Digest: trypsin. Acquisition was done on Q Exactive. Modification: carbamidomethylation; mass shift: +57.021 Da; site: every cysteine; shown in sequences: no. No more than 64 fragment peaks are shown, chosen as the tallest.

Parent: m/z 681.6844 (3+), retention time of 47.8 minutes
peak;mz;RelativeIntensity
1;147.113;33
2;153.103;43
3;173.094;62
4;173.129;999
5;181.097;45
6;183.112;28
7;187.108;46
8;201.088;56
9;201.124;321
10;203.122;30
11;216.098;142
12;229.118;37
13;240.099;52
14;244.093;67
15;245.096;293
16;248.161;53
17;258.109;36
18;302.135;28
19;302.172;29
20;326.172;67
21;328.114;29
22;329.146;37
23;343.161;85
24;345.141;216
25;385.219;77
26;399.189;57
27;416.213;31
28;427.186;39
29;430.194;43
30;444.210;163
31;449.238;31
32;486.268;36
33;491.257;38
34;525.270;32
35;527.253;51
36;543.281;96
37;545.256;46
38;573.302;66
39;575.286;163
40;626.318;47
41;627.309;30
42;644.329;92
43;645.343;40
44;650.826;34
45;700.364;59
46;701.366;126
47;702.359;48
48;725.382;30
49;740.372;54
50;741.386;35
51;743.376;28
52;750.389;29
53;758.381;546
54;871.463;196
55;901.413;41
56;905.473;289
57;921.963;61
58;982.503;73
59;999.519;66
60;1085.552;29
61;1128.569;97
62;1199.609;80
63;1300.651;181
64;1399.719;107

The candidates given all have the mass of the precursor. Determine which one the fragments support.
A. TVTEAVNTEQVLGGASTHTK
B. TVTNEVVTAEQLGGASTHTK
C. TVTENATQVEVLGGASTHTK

B, that is, TVTNEVVTAEQLGGASTHTK.

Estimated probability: 99%
Matched peaks: 147.113 y1; 173.094 internal TA; 173.129 a2; 183.112 b2-H2O; 201.088 internal AE; 201.124 b2; 216.098 internal TN; 229.118 internal EV; 240.099 internal EQ-H2O; 244.093 internal NE; 248.161 y2; 258.109 internal EQ; 302.135 internal TAE; 302.172 b3; 329.146 internal AEQ; 343.161 internal NEV; 345.141 internal TNE; 385.219 y3; 399.189 b4-NH3; 416.213 b4; 430.194 internal TAEQ; 444.210 internal VTNE; 486.268 y4; 491.257 y10-H2O^2+; 527.253 b5-H2O; 545.256 b5; 573.302 y5; 626.318 b6-H2O; 627.309 b6-NH3; 644.329 b6; 650.826 y13^2+; 700.364 y14^2+; 701.366 y7; 725.382 b7-H2O; 740.372 y8-H2O; 741.386 y15-NH3^2+; 758.381 y8; 871.463 y9; 921.963 y18^2+; 982.503 y10-NH3; 999.519 y10; 1128.569 y11; 1199.609 y12; 1300.651 y13; 1399.719 b14